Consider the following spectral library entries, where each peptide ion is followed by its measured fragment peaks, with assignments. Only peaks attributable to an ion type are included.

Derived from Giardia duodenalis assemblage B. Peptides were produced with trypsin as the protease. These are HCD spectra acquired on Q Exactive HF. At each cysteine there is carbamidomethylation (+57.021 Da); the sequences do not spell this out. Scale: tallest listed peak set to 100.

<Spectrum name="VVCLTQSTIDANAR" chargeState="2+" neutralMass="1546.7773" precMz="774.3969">
<productMz>1076.538 847.424 359.175 133.043 975.486 246.127 431.235 171.149 1189.615 760.395 1349.646 546.263 274.122 175.119 199.144 958.460 659.346 375.169 357.158 260.107 343.200 230.113</productMz>
<intensity>100 56 51 39 39 31 27 26 24 24 23 21 19 18 17 13 13 12 12 8 7 7</intensity>
<annotation>"y10" "y8" "b3" "imm C(cam)" "y9" "CL-CO internal" "y4" "a2" "y11" "y7" "y12" "y5" "CL internal" "y1" "b2" "y9-NH3" "y6" "CLT internal" "CLT-H2O internal" "VC internal" "LTQ internal" "TQ internal"</annotation>
</Spectrum>
Posterior probability: 0.99

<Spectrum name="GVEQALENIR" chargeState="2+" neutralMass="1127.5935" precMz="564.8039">
<productMz>129.102 715.410 644.373 86.097 157.097 531.289 843.469 240.098 402.245 175.119 102.055 972.513 84.045 258.108 826.440 286.139 101.071 288.203 413.233 954.495</productMz>
<intensity>100 69 63 48 48 47 31 31 25 25 24 21 14 14 12 10 8 8 8 7</intensity>
<annotation>"a2" "y6" "y5" "imm L/I" "b2" "y4" "y7" "EQ-H2O internal" "y3" "y1" "imm E" "y8" "imm E-H2O" "EQ internal" "y7-NH3" "b3" "imm Q" "y2" "y7-H2O 2+" "b9"</annotation>
</Spectrum>
Posterior probability: 0.99

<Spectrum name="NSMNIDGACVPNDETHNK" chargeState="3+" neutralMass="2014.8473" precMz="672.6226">
<productMz>954.427 477.717 202.082 174.087 333.120 937.397 147.113 1053.493 1213.532 246.091 936.420 857.375 315.111 398.216 289.097 694.280 404.124 499.264 261.154</productMz>
<intensity>100 19 18 16 11 10 9 9 9 8 8 7 7 7 7 6 6 6 6</intensity>
<annotation>"y8" "y8 2+" "b2" "a2" "b3" "y8-NH3" "y1" "y9" "y10" "MN internal" "y8-H2O" "y7" "b3-H2O" "y3" "GAC internal" "PNDETH internal" "DGAC internal" "y4" "y2"</annotation>
</Spectrum>
Posterior probability: 0.99

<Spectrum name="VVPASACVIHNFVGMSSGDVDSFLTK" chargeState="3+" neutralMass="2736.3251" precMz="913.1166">
<productMz>1343.613 1155.553 1068.520 1270.103 595.344 981.485 199.144 809.441 248.161 710.371 1186.063 361.243 256.129 586.265 1221.556 1442.689 1286.583 1703.801 924.471 508.313 920.926 1098.507</productMz>
<intensity>100 75 61 56 50 50 44 35 28 28 26 22 22 20 19 18 17 14 14 14 12 11</intensity>
<annotation>"y13" "y11" "y10" "y24 2+" "y5" "y9" "b2" "y7" "y2" "y6" "y22 2+" "y3" "PAS internal" "PASACV internal" "y23 2+" "y14" "y12" "y16" "y8" "y4" "y17 2+" "y20-NH3 2+"</annotation>
</Spectrum>
Posterior probability: 0.99